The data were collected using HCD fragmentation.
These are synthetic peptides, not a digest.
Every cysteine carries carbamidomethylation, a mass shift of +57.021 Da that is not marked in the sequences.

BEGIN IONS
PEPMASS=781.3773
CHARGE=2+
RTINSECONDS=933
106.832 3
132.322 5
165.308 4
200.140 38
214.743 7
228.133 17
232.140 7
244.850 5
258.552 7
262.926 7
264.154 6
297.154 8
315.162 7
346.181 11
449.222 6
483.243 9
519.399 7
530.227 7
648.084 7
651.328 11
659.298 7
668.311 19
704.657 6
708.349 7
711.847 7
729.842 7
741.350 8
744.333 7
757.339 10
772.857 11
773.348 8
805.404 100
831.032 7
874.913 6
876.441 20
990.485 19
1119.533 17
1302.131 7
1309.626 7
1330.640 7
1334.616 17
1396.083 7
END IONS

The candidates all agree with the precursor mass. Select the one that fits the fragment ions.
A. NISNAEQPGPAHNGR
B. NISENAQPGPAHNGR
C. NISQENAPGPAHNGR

NISQENAPGPAHNGR, choice C. Matched b and y fragment ions: 11 for A, 11 for B and 13 for C.

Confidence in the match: 0.99
Fragment matches: 200.140 (a2) | 228.133 (b2) | 232.140 (y2) | 297.154 (b3-H2O) | 315.162 (b3) | 346.181 (y3) | 483.243 (y4) | 651.328 (y6) | 659.298 (y13-NH3 2+) | 668.311 (b6-H2O) | 708.349 (y7) | 757.339 (b7) | 772.857 (prec-NH3 2+) | 805.404 (y8) | 876.441 (y9) | 990.485 (y10) | 1119.533 (y11) | 1334.616 (y13)